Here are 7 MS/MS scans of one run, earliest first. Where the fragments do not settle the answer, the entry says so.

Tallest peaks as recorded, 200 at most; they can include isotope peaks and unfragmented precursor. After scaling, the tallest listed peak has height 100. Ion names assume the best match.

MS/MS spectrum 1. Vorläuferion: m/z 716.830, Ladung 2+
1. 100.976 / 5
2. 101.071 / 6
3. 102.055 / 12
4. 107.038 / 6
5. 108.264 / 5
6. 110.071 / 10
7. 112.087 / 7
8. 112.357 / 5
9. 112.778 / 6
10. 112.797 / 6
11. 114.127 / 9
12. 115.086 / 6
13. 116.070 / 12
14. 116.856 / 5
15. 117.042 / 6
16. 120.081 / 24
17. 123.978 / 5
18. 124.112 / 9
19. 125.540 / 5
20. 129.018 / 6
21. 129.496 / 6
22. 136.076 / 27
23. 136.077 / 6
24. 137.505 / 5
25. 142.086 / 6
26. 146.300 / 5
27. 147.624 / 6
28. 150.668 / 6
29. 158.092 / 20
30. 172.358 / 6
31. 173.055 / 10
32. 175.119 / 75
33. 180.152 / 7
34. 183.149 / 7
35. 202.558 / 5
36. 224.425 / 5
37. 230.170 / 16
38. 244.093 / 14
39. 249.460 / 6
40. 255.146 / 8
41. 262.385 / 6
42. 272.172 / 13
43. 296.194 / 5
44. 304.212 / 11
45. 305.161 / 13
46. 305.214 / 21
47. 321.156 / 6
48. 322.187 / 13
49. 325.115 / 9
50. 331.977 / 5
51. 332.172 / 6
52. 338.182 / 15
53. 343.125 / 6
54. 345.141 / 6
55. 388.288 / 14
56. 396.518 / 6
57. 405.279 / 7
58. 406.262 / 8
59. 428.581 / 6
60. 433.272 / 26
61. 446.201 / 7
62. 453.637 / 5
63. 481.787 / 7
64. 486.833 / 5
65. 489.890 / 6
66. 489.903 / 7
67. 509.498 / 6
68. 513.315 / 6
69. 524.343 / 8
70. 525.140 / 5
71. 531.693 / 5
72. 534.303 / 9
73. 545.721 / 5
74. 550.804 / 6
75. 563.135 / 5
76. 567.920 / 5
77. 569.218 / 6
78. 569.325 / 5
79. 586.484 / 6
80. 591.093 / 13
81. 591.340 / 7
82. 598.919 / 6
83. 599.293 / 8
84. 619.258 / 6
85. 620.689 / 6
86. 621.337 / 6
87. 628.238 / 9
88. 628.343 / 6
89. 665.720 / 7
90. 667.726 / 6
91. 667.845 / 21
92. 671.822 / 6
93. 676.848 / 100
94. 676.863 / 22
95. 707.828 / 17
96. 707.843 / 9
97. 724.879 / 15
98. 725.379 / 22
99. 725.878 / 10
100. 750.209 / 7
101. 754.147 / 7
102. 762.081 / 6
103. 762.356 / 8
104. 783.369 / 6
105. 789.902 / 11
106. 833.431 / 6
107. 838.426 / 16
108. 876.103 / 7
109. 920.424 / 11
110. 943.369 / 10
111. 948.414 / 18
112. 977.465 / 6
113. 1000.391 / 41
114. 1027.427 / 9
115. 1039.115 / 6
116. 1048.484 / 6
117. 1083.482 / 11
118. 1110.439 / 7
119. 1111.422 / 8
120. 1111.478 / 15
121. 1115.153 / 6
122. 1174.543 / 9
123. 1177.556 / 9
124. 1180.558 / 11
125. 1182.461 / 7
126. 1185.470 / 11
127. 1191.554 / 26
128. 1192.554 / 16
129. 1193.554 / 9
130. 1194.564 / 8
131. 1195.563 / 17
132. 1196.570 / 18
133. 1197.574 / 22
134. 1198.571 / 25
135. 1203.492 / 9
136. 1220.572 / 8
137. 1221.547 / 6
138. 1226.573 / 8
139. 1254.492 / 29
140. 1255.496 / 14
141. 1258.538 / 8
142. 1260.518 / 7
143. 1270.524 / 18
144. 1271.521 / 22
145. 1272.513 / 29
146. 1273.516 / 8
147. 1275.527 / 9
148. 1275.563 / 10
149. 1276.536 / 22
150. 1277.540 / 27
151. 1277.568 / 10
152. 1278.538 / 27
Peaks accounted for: 101.07 = imm(Q), 112.09 = imm(R-NH3), 120.08 = imm(F), 136.08 = imm(Y), 158.09 = y1-NH3, 175.12 = y1, 305.16 = y2-NH3, 305.21 = tag ion, 322.19 = y2, 405.28 = a1, 433.27 = b1, 591.34 = b3, 599.29 = y5, 667.85 = parent-H3PO4 2+, 707.83 = parent-H2O 2+, 920.42 = a6, 943.37 = y7, 948.41 = b6, 1000.39 = y8, 1083.48 = a7, 1111.48 = b7, 1258.54 = b8
Assignment: (+304.21)-QGTY(+79.97)GGYFR
Certainty: 0.99
Formula: C56[13C]7H91N14[15N]2O20P
Monoisotopic mass: 1431.6509 Da
Share of listed intensity explained: 24%

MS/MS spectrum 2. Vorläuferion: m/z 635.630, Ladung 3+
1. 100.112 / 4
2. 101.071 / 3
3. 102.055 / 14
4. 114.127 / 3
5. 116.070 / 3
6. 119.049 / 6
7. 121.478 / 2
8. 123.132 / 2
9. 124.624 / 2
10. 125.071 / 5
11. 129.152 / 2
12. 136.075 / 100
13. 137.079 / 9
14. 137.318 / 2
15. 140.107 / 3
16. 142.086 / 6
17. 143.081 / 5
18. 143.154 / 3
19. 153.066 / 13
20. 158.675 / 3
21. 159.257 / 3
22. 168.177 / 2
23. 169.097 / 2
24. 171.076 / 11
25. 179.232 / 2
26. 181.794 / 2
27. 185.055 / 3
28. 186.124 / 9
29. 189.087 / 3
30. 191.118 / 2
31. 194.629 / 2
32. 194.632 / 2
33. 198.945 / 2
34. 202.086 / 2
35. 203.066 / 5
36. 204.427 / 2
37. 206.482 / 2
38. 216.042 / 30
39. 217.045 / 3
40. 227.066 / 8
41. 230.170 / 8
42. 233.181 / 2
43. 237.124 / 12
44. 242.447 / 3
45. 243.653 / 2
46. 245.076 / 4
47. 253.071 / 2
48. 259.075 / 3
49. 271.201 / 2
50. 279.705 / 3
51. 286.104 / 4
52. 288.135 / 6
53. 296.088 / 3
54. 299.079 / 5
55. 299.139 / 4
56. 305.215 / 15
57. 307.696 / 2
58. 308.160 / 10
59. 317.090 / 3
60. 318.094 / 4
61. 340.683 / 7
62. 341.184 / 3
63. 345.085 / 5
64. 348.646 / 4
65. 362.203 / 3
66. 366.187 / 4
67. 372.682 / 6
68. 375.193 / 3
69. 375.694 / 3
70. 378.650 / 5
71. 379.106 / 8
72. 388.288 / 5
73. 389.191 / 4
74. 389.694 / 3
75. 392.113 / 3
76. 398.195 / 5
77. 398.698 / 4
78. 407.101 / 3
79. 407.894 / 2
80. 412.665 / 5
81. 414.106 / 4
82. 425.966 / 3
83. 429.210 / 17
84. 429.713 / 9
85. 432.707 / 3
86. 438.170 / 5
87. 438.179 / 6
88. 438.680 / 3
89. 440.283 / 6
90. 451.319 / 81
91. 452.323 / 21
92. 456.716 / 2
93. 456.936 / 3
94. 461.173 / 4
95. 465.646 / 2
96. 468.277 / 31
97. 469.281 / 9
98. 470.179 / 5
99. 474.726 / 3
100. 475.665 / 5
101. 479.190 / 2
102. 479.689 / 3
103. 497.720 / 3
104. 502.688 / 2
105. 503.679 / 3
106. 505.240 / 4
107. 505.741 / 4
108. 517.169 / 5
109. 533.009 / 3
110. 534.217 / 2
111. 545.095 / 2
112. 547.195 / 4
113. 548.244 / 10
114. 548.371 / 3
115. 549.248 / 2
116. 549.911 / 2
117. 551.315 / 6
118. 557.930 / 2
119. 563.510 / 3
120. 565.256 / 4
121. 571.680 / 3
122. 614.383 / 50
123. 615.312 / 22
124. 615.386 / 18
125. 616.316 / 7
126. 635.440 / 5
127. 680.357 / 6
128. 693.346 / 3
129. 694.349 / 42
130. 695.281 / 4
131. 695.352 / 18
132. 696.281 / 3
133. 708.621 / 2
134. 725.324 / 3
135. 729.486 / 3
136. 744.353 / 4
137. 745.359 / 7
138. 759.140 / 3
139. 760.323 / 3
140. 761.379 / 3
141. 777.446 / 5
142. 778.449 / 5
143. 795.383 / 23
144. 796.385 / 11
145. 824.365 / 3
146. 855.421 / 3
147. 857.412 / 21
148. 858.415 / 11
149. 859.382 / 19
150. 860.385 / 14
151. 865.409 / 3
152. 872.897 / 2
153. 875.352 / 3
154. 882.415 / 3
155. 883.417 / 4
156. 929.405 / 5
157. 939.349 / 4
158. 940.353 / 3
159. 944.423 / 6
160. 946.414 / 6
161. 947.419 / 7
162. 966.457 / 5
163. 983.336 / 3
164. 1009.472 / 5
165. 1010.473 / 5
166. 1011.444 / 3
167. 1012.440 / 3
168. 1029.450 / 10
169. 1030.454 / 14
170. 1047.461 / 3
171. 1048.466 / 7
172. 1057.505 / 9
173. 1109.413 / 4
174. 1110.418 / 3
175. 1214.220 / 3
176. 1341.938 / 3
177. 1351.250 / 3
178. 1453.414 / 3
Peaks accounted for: 136.08 = imm(Y), 137.08 = imm(Y) 13C, 216.04 = imm(Y(ph)), 217.05 = imm(Y(ph)) 13C, 305.22 = tag ion, 429.21 = y3 2+, 429.71 = y3 2+ 13C, 451.32 = y1, 452.32 = y1 13C, 694.35 = y2, 695.35 = y2 13C, 857.41 = y3, 858.42 = y3 13C, 1030.45 = b6-H2O, 1048.47 = b6
Assignment: (+304.21)-NIY(+79.97)SADYY(+79.97)K(+304.21)
Certainty: 0.70
Runners-up: (+304.21)-NIY(+79.97)SADY(+79.97)YK(+304.21) [0.15]
Positional isomers that this scan does not fully resolve.

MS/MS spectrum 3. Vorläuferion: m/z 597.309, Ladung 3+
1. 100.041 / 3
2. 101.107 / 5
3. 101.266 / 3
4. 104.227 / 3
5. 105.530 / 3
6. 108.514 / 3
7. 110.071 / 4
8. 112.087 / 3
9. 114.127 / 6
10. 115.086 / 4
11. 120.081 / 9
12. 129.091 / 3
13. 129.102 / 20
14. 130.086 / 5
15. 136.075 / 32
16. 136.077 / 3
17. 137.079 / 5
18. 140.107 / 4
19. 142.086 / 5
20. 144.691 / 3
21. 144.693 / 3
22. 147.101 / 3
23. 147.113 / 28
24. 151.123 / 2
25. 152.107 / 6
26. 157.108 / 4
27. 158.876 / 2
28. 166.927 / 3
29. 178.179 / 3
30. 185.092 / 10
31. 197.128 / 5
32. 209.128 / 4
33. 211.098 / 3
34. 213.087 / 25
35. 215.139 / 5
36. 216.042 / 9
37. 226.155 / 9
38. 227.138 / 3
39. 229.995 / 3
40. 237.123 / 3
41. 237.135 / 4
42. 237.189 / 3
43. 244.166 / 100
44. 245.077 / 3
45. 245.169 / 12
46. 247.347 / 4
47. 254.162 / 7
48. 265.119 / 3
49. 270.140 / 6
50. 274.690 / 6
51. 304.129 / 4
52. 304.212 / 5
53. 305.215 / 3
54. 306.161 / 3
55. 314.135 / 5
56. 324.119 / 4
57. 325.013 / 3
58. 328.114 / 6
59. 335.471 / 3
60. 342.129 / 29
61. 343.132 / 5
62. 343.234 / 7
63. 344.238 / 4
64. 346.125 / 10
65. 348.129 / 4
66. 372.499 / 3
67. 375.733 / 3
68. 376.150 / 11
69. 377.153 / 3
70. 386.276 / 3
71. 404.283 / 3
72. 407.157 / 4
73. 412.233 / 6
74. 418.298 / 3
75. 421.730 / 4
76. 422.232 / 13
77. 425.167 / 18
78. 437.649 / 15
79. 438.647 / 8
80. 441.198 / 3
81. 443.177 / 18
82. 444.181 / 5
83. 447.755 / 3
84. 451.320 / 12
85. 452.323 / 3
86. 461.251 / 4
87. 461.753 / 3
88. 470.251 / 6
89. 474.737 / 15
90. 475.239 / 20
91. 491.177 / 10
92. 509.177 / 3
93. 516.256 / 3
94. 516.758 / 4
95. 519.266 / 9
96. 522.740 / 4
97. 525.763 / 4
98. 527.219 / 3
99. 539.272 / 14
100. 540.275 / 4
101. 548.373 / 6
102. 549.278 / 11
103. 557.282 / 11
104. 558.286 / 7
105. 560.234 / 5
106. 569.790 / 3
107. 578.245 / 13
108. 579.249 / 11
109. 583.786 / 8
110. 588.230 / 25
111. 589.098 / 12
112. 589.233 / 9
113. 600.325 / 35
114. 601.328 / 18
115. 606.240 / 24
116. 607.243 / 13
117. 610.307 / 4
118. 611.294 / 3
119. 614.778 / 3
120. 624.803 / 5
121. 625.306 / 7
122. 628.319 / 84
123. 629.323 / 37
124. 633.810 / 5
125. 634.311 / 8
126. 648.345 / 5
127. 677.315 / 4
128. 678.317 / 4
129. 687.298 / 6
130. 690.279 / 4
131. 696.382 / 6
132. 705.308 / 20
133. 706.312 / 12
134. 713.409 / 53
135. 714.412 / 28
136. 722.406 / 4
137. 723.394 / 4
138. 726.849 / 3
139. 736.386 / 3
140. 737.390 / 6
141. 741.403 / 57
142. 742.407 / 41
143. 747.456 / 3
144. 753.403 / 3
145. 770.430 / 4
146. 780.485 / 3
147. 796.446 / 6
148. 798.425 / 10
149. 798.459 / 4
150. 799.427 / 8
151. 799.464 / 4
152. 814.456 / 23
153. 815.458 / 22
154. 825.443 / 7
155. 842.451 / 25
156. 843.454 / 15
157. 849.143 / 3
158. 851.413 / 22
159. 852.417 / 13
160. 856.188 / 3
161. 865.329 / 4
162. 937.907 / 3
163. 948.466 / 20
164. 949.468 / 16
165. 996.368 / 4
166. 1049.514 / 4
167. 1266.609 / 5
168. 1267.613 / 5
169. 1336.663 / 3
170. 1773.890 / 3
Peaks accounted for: 110.07 = imm(H), 112.09 = imm(R-NH3), 157.11 = y1-H2O, 305.22 = tag ion, 306.16 = y4 2+, 421.73 = b4 2+, 474.74 = y7 2+, 516.26 = y8-H2O 2+, 516.76 = y8-NH3 2+, 600.33 = a2, 601.33 = a2 13C, 610.31 = b2-H2O, 611.29 = b2-NH3, 628.32 = b2, 629.32 = b2 13C, 713.41 = a3, 714.41 = a3 13C, 723.39 = b3-H2O, 741.40 = b3, 742.41 = b3 13C, 814.46 = a4, 815.46 = a4 13C, 842.45 = b4, 843.45 = b4 13C
Assignment: (+304.21)-S(+79.97)RLTHLSLS(+79.97)RR
Certainty: 0.35
Runners-up: (+304.21)-S(+79.97)RLTHLS(+79.97)LSRR [0.20]
Positional isomers that this scan does not fully resolve.

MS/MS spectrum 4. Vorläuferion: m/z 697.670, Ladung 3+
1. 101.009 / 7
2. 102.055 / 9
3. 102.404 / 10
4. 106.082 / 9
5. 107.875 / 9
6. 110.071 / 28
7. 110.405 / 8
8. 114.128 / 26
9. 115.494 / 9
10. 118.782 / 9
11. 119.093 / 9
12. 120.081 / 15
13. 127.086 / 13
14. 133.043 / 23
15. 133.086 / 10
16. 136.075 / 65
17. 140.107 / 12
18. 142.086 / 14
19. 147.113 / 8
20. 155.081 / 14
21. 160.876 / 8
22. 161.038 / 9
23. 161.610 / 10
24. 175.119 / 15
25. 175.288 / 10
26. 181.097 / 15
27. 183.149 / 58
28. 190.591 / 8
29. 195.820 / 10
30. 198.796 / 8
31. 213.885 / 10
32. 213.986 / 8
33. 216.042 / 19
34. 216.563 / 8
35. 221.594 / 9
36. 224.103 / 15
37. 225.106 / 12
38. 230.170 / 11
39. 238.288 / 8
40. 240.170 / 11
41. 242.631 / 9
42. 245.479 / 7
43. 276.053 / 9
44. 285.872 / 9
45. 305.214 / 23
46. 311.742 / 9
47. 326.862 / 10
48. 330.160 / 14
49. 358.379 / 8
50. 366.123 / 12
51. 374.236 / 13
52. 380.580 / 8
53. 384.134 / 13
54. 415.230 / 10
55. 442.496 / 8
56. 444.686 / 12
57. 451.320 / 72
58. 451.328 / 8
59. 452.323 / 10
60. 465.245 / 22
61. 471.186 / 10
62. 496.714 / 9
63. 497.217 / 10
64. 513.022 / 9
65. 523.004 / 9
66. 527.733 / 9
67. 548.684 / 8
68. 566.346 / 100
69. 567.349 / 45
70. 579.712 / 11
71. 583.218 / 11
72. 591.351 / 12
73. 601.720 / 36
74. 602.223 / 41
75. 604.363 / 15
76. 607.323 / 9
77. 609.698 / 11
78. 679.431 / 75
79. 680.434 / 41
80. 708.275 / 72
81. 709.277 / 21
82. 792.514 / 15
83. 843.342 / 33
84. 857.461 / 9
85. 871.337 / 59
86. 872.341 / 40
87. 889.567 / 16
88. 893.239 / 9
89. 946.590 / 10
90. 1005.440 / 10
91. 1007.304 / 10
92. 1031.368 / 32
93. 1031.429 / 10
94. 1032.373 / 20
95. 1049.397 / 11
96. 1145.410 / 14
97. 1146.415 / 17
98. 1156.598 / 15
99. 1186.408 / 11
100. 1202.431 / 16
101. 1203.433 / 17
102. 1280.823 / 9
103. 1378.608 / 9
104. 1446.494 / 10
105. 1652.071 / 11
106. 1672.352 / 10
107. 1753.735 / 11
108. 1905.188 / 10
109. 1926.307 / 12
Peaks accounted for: 133.04 = imm(C(cam)), 136.08 = imm(Y), 216.04 = imm(Y(ph)), 305.21 = tag ion, 451.32 = y1, 452.32 = y1 13C, 465.25 = b1, 566.35 = y2, 567.35 = y2 13C, 679.43 = y3, 680.43 = y3 13C, 708.28 = b2, 709.28 = b2 13C, 792.51 = y4, 843.34 = a3, 871.34 = b3, 872.34 = b3 13C, 889.57 = y5, 946.59 = y6, 1031.37 = b4, 1032.37 = b4 13C, 1145.41 = b5, 1146.42 = b5 13C, 1202.43 = b6, 1203.43 = b6 13C
Assignment: (+304.21)-C(+57.02)Y(+79.97)YC(+57.02)NGPILDK(+304.21)
Certainty: 0.98
Formula: C77[13C]14H142N17[15N]4O28PS2
Monoisotopic mass: 2089.9863 Da
Share of listed intensity explained: 47%

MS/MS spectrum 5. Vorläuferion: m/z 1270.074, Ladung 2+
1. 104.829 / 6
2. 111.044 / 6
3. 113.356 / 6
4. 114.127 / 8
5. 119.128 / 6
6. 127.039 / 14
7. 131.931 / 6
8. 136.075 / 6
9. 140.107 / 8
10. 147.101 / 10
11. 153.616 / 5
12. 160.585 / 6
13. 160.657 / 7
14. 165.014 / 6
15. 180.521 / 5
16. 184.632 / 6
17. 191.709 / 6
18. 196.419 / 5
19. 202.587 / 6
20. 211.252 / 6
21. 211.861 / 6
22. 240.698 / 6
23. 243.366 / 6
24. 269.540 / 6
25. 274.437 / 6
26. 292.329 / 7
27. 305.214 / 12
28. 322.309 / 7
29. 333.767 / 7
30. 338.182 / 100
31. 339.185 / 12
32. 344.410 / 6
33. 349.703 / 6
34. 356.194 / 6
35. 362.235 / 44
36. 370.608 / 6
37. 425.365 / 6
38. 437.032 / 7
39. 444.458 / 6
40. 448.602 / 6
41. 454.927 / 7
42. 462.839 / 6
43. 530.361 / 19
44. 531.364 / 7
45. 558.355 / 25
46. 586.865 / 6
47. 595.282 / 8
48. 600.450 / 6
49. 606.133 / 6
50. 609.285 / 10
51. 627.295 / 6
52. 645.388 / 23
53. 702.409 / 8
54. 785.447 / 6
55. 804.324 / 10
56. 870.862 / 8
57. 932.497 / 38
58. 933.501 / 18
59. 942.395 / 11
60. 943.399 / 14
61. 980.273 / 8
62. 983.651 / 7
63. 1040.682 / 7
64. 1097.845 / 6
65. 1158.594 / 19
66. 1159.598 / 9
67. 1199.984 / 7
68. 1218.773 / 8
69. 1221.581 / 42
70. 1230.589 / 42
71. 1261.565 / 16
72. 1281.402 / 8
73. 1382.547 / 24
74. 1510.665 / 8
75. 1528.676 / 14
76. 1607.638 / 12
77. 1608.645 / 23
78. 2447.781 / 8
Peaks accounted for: 136.08 = imm(Y), 305.21 = tag ion, 338.18 = y2, 339.19 = y2 13C, 362.24 = b1, 530.36 = a3, 531.36 = a3 13C, 558.36 = b3, 595.28 = y5, 645.39 = b4, 702.41 = b5, 785.45 = b6-H2O, 804.32 = y13 2+, 932.50 = b7, 933.50 = b7 13C, 942.40 = y8, 1158.59 = b9, 1159.60 = b9 13C, 1261.57 = parent-NH3 2+, 1607.64 = y13, 1608.65 = y13 13C
Assignment: (+304.21)-GPVSGTEPEPVY(+79.97)SMEAADYR
Certainty: 0.90
Formula: C101[13C]7H165N24[15N]2O40PS
Monoisotopic mass: 2538.1310 Da
Share of listed intensity explained: 47%

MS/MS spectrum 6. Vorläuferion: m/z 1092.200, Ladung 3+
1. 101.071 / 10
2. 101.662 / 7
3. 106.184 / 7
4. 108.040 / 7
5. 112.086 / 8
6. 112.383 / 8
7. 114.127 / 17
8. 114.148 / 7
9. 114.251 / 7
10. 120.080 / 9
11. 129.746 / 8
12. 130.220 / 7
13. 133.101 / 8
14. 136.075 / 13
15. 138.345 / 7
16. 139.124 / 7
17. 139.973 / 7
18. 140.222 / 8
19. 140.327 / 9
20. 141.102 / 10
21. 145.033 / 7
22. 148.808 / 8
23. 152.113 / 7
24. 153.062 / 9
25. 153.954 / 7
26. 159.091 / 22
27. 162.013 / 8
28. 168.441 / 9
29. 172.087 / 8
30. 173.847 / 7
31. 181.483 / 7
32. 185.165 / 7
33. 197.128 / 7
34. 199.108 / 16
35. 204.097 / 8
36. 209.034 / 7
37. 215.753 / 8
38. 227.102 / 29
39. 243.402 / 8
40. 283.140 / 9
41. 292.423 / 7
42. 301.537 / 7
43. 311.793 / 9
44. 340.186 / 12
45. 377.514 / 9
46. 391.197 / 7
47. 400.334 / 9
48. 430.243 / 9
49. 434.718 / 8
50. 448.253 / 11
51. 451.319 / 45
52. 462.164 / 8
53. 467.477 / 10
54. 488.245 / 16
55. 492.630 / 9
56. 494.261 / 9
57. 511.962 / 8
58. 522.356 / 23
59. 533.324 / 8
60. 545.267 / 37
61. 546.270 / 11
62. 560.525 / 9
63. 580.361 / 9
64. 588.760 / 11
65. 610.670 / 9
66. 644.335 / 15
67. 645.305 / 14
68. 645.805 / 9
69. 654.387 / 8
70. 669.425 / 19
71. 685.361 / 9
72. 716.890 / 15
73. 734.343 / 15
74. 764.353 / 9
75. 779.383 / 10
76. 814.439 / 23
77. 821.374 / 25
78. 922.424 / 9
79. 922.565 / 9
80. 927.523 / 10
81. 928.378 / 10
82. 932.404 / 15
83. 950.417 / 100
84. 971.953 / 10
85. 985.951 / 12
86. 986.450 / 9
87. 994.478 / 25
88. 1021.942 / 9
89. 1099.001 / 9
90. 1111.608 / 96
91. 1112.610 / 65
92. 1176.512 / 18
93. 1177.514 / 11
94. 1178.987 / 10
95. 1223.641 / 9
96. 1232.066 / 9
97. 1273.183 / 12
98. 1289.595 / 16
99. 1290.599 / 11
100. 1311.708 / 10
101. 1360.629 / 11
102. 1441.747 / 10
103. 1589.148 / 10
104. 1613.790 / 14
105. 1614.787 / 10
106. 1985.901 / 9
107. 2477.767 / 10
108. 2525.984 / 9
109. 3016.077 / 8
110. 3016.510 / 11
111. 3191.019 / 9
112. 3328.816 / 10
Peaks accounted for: 101.07 = imm(Q), 112.09 = imm(R-NH3), 136.08 = imm(Y), 340.19 = internal PEL, 391.20 = y3, 488.25 = y4, 545.27 = y5, 546.27 = y5 13C, 644.34 = y6, 734.34 = b3, 814.44 = y8, 821.37 = b4, 922.42 = a5, 927.52 = y9, 932.40 = b5-H2O, 950.42 = b5, 1111.61 = y11, 1112.61 = y11 13C, 1176.51 = b7, 1177.51 = b7 13C, 1289.60 = b8, 1290.60 = b8 13C, 1360.63 = b9, 1441.75 = y14, 1613.79 = y16, 1614.79 = y16 13C
Assignment: (+304.21)-SY(+79.97)VSEPELATLSGDMAQPSLGLVGPESR
Certainty: 0.99
Formula: C132[13C]7H226N33[15N]2O51PS
Monoisotopic mass: 3273.5801 Da
Share of listed intensity explained: 40%

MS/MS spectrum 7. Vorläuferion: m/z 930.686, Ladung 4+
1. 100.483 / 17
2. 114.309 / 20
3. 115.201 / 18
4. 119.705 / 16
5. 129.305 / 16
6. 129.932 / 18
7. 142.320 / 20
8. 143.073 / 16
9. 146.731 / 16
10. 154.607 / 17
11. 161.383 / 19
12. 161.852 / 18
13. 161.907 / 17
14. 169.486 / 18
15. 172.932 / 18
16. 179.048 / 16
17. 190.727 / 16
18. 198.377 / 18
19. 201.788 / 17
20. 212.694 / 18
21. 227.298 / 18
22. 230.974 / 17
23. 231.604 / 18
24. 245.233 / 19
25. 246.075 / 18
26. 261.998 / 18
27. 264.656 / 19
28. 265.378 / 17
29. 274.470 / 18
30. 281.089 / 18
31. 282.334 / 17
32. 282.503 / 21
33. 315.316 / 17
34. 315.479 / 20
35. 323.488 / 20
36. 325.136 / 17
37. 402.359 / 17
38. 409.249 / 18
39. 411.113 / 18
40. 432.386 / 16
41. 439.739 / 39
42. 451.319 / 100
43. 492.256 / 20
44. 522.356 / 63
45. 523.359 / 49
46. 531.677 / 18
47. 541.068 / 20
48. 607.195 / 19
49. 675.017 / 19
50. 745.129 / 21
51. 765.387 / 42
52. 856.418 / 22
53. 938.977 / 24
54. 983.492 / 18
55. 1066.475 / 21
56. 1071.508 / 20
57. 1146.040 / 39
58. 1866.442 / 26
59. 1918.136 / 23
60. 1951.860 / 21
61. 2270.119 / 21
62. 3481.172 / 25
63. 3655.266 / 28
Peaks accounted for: 439.74 = y4 2+, 451.32 = y1, 522.36 = y2, 765.39 = y3, 2270.12 = y18
Assignment: (+304.21)-WDSY(+79.97)ENLSADGEVLHTQGPVDGSLY(+79.97)AK(+304.21)
Certainty: 0.20
Runners-up: (+304.21)-WDSYENLS(+79.97)ADGEVLHTQGPVDGSLY(+79.97)AK(+304.21) [0.15]; (+304.21)-WDSYENLSADGEVLHT(+79.97)QGPVDGSLY(+79.97)AK(+304.21) [0.15]; (+304.21)-WDSYENLSADGEVLHTQGPVDGS(+79.97)LY(+79.97)AK(+304.21) [0.05]
Positional isomers that this scan does not fully resolve.

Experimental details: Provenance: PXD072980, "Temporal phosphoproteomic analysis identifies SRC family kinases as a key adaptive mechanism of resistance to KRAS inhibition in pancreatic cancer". The sample is from Homo sapiens. Recorded for this sample: strain: SU.86.86; material: pancreatic cancer cells. Protein cleavage by trypsin. The measurements used Orbitrap Exploris 480 as the mass spectrometer and HCD for fragmentation.